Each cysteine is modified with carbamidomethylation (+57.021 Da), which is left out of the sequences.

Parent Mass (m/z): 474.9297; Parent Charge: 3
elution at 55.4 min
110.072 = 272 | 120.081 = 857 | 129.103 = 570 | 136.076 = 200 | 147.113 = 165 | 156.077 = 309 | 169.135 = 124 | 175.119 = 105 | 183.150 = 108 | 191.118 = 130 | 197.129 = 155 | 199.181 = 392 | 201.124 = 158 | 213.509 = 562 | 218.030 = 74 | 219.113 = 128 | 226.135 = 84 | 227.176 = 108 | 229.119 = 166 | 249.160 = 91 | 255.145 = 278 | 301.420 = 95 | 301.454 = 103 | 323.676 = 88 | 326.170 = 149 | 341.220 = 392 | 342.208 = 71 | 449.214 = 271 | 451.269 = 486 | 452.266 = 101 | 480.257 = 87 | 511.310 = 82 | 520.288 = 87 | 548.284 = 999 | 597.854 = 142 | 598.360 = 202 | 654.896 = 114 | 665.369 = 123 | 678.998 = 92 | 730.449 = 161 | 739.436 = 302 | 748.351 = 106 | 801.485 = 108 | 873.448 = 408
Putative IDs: {"RYEVPIDVPVVH": "99%"}
Mods: none | Precursor mass error: +0.4 ppm | Intensity explained: 37% | Protein: Lysosomal alpha-glucosidase isoform X1 (gaa2, A0A8M3AXU8) | Protein's organism: Danio rerio | Neutral mass: 1421.767 Da | Residues whose order the peaks leave open: R1-E3, P5-I6, P9-V10
Peaks accounted for:
110.072 = 272 Imm-H | 120.081 = 857 ? | 129.103 = 570 ? | 136.076 = 200 Imm-Y | 147.113 = 165 ? | 156.077 = 309 y1 | 169.135 = 124 ? | 175.119 = 105 ? | 183.150 = 108 ? | 191.118 = 130 ? | 197.129 = 155 ? | 199.181 = 392 ? | 201.124 = 158 ? | 213.509 = 562 ? | 218.030 = 74 ? | 219.113 = 128 ? | 226.135 = 84 y4++ | 227.176 = 108 ? | 229.119 = 166 ? | 249.160 = 91 ? | 255.145 = 278 y2 | 301.420 = 95 ? | 301.454 = 103 ? | 323.676 = 88 ? | 326.170 = 149 internal EVP | 341.220 = 392 ? | 342.208 = 71 ? | 449.214 = 271 b3 | 451.269 = 486 y4 | 452.266 = 101 ? | 480.257 = 87 ? | 511.310 = 82 ? | 520.288 = 87 a4 | 548.284 = 999 b4 | 597.854 = 142 ? | 598.360 = 202 ? | 654.896 = 114 ? | 665.369 = 123 y6 | 678.998 = 92 ? | 730.449 = 161 ? | 739.436 = 302 ? | 748.351 = 106 ? | 801.485 = 108 ? | 873.448 = 408 b7

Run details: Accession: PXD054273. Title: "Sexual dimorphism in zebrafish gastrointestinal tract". Source organism: Danio rerio. Recorded for this sample: material: gastrointestinal tract. The proteins were cleaved with trypsin. These are HCD spectra acquired on Q Exactive HF.